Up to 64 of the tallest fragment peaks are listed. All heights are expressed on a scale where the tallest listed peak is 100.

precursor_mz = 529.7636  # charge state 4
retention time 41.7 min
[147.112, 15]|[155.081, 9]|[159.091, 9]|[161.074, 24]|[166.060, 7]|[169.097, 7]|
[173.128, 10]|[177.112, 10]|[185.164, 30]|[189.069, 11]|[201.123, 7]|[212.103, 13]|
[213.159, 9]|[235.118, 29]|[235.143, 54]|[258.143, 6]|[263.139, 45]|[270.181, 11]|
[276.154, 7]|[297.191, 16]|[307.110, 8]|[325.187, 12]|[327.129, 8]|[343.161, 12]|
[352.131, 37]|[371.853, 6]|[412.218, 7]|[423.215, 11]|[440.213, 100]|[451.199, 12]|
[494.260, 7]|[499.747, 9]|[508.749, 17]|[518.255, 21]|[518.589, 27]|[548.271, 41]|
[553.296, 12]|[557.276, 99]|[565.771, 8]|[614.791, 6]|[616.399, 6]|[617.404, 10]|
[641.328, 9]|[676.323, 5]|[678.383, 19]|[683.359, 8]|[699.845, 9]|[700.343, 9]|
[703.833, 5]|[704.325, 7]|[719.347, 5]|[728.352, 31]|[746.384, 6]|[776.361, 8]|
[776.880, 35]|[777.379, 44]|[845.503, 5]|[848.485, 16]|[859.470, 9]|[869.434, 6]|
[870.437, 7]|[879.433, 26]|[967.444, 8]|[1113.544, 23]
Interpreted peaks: 147.112 y1 +K | 276.154 y2 +E | 494.260 y4 +AF | 641.328 y5 +F | 879.433 y7 +TH | 508.749 y8^2+ +H | 1113.544 y9 +P | 557.276 y9^2+ | 371.853 y9^3+ | 614.791 y10^2+ +D | 699.845 y12^2+ +GI | 728.352 y13^2+ +G | 776.880 y14^2+ +P | 518.255 y14^3+ | 189.069 b2 +GM | 352.131 b3 +Y | 451.199 b4 +V | 258.143 y2-H2O | 499.747 y8-H2O^2+ | 548.271 y9-H2O^2+ | 719.347 y13-H2O^2+ | 700.343 b7-H2O | 161.074 a2 | 155.081 internal-PG | 185.164 internal-VL-CO | 212.103 internal-PGG | 213.159 internal-VL | 235.118 internal-PH | 235.143 internal-YV-CO | 263.139 internal-YV | 325.187 internal-LPGG | 343.161 internal-GGID | 440.213 internal-PGGID | 518.589 y14^3+ isotope | 777.379 y14^2+ isotope
Sequence: GMYVLPGGIDPHTHFAFEK - almost certain
Mods: none
Formula: C99H142N24O26S
Error: +0.2 ppm
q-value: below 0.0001
Neutral mass: 2115.025 Da
Order taken from the database: G1-M2, G8-I9, T13-H14, A16-F17

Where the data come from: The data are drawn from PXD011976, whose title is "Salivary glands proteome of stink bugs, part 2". The sample material stems from Nezara viridula. Experimental condition: material: salivary glands; sex and stage: mature female; extract: soluble protein extract, trypsin digest. Enzyme: trypsin. Measured on Q Exactive Plus.